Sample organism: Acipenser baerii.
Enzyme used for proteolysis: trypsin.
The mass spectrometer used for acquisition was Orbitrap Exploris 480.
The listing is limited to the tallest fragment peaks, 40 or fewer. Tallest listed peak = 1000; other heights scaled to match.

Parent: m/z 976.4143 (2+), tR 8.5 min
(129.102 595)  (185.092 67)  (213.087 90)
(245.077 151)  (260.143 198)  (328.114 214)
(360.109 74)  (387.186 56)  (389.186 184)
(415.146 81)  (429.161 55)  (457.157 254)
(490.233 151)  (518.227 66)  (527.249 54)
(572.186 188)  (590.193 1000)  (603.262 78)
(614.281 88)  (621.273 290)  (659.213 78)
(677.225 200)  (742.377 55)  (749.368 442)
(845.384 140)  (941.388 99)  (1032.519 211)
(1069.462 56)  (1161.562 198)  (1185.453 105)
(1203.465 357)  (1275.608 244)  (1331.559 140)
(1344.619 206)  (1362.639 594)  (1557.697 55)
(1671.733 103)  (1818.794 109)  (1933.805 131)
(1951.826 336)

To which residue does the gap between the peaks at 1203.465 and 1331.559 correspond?
The residue matching the gap of 128.094 is lysine (K), residue mass 128.095.

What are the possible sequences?
MKETMKPSVENSPDDED, confident

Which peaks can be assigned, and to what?
y(5) 590.193, y(6) 677.225, y(11) 1203.465, y(12) 1331.559, b(2) 260.143, b(3) 389.186, b(4) 490.233, b(5) 621.273, b(6) 749.368, b(9) 1032.519, b(10) 1161.562, b(11) 1275.608, b(12) 1362.639, b(15)²⁺ 845.384, b(16) 1818.794, y(2)-H2O 245.077, y(5)-H2O 572.186, y(6)-H2O 659.213, y(11)-H2O 1185.453, b(5)-H2O 603.262, b(12)-H2O 1344.619, b(14)-NH3 1557.697, b(15)-H2O 1671.733, prec 1951.826, PS internal 185.092, PD internal 213.087, PDD internal 328.114, SPDD internal 415.146, PDDE internal 457.157, PSVEN internal 527.249, PSVENS internal 614.281

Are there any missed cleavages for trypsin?
Missed after K2; count 1.

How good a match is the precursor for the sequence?
The mass error is -2.4 ppm, as the calculated m/z is 976.4166.

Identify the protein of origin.
Uncharacterized protein (EOD39_18765, A0A444V020, Acipenser ruthenus), residues 123 to 139; it is shared, with other genes numbering 2.